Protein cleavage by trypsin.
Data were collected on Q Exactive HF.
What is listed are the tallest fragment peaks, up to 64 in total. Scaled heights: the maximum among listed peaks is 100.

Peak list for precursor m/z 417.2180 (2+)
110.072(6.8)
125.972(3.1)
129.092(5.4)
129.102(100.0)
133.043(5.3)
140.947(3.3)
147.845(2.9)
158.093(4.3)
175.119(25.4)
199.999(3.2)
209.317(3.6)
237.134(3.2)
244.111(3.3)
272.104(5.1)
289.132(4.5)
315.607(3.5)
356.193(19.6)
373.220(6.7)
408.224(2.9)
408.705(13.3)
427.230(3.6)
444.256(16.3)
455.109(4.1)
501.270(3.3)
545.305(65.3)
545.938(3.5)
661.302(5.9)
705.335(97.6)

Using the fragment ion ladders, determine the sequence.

Neutral precursor mass: 832.421 Da, from m/z 417.2180 at charge 2+.

y ions read from the C-terminal end; the starting point is water plus a proton (19.018):
y1 175.119: +156.101 = R
y3 373.220: +198.101 = a gap that may be P + T (this step gives no order)
y4 444.256: +71.036 = A
y5 545.305: +101.049 = T
y6 705.335: +160.030 = C(+57.02)
Spacing between the final y ion and MH+: 128.09 = K

Combined: KC[Carbamidomethyl]TA(198.101 Da)R. These steps give only the mass of each gap.

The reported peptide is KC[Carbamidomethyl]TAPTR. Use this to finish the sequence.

Gap 198.101 -> PT (198.100)
The whole peptide comes to 832.423 Da, against 832.421 measured.

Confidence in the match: almost certain, 99%
Peak assignments:
175.119 → y1
373.220 → y3
444.256 → y4
545.305 → y5
705.335 → y6
289.132 → b2
158.093 → y1-NH3
356.193 → y3-NH3
427.230 → y4-NH3
272.104 → b2-NH3
408.705 → precursor-NH3(2+)
133.043 → Imm-C(cam)